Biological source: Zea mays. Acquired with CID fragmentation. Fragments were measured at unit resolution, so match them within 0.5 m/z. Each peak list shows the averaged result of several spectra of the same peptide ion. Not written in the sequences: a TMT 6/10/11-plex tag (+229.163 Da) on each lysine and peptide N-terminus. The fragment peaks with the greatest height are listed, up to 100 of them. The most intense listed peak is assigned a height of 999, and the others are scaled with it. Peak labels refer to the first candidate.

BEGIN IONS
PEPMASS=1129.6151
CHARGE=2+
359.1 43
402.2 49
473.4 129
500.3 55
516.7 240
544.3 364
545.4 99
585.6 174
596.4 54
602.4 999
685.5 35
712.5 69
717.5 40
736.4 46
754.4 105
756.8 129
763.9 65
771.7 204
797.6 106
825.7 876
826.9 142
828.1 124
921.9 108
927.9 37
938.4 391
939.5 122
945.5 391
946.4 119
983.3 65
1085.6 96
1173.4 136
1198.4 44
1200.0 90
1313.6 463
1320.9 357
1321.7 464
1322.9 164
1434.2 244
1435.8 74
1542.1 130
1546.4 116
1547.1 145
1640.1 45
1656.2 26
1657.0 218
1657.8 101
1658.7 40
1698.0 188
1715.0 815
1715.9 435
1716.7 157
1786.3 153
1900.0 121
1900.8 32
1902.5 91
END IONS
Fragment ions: 602.4 (y6), 717.5 (y7), 945.5 (y9), 1320.9 (y12), 1434.2 (y13), 1547.1 (y14), 1715.0 (y16), 1786.3 (y17), 1900.0 (y18), 359.1 (b1), 473.4 (b2), 544.3 (b3), 712.5 (b5), 825.7 (b6), 938.4 (b7), 1085.6 (b8), 1313.6 (b10), 1542.1 (b12), 1657.0 (b13), 585.6 (y6-NH3), 1698.0 (y16-NH3), 921.9 (b7-NH3), 1640.1 (b13-NH3), 516.7 (a3), 797.6 (a6), 545.4 (b3 isotope), 939.5 (b7 isotope), 946.4 (y9 isotope), 1657.8 (b13 isotope), 1715.9 (y16 isotope), 1900.8 (y18 isotope)
Rank 1: ENAPAIIFIDEVDAIATAR - near certain, 99%
Molecular formula: C98[13C]4H165N24[15N]O32; Matched intensity: 76%